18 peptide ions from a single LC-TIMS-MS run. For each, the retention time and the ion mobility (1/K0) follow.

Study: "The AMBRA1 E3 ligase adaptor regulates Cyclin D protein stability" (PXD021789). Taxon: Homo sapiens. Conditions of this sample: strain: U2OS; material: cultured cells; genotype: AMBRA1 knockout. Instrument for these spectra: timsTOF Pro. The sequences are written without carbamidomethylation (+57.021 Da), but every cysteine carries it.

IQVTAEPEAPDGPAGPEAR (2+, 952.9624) RT 15.3 min; 1/K0 = 1.122
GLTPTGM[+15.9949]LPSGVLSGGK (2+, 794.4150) RT 20.9 min; 1/K0 = 1.051
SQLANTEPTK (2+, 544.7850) RT 2.7 min; 1/K0 = 0.859
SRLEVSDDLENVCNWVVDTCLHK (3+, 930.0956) RT 29.3 min; 1/K0 = 1.103
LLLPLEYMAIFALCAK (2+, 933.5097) RT 45.7 min; 1/K0 = 1.161
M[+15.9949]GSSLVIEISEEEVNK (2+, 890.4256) RT 22.6 min; 1/K0 = 1.103
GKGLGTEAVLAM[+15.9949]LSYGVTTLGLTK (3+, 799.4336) RT 39.8 min; 1/K0 = 0.962
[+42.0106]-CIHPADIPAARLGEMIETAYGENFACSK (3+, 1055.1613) RT 33.0 min; 1/K0 = 1.063
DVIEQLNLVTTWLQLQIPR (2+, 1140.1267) RT 46.3 min; 1/K0 = 1.237
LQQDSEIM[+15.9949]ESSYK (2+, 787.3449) RT 9.5 min; 1/K0 = 1.007
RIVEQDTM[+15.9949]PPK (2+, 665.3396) RT 5.1 min; 1/K0 = 0.962
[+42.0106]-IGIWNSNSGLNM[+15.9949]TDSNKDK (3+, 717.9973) RT 20.2 min; 1/K0 = 0.954
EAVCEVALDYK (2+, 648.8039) RT 16.6 min; 1/K0 = 0.943
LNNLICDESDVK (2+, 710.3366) RT 14.8 min; 1/K0 = 0.995
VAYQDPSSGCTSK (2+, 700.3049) RT 5.5 min; 1/K0 = 0.963
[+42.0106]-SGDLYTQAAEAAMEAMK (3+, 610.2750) RT 23.5 min; 1/K0 = 0.867
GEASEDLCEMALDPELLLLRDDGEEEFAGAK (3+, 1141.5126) RT 34.7 min; 1/K0 = 1.088
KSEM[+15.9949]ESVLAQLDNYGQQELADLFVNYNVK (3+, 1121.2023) RT 38.2 min; 1/K0 = 1.103